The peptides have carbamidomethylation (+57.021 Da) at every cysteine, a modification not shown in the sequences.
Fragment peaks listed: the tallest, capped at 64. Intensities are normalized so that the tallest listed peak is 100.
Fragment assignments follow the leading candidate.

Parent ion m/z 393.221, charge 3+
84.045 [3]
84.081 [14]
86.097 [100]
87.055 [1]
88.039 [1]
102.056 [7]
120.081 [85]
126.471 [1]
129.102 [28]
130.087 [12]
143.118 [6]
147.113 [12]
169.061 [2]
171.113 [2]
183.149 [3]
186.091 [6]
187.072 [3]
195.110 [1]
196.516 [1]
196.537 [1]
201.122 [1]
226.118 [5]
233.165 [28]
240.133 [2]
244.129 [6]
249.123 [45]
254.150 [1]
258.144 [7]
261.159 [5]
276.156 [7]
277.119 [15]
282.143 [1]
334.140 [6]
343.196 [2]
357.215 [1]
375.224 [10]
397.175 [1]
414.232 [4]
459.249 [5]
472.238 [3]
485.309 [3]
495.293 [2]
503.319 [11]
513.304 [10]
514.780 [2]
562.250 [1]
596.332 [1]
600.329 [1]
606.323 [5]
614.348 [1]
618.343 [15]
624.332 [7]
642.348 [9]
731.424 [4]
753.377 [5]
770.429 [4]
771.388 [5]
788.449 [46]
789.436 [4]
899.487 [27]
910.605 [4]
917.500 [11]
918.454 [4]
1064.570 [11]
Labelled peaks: y1 = 147.113, y2 = 276.156, y3 = 375.224, y4 = 503.319, y5 = 618.343, y6 = 731.424, y7 = 788.449, y8 = 917.500, y8^2+ = 459.249, y9 = 1064.570, b2 = 261.159, y1-H2O = 129.102, y1-NH3 = 130.087, y2-H2O = 258.144, y3-H2O = 357.215, y4-H2O = 485.309, y5-H2O = 600.329, y7-H2O = 770.429, y8-H2O = 899.487, a2 = 233.165, internal-GL-CO = 143.118, internal-EG-H2O = 169.061, internal-GL = 171.113, internal-EG = 187.072, internal-DK = 244.129, internal-FE-CO = 249.123, internal-FE = 277.119, internal-FEG = 334.140, internal-DKV = 343.196, internal-GLDK = 414.232, internal-DKVE = 472.238, E-H2O immonium = 84.045, K-NH3 immonium = 84.081, L/I immonium = 86.097, D immonium = 88.039, E immonium = 102.056, F immonium = 120.081
Match: LFEGLDKVEK (secure)
PTMs: none | Chemical formula: C54H88N12O17 | Share of listed intensity explained: 86% | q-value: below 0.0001 | Source protein: Glutathione S-transferase omega-like 2 (SMACR_01776, A0A8S9A670) | Order taken from the database: none

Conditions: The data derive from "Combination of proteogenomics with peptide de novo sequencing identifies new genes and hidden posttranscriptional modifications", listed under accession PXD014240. The specimen is from Sordaria macrospora. Sample details: strain: R19027 (wild type); genotype: wild type; genome: PRJNA391581; material: mycelium; time: 7 days; medium: BMM liquid medium; method: trypsin digestion, pH 8. Protein cleavage by trypsin.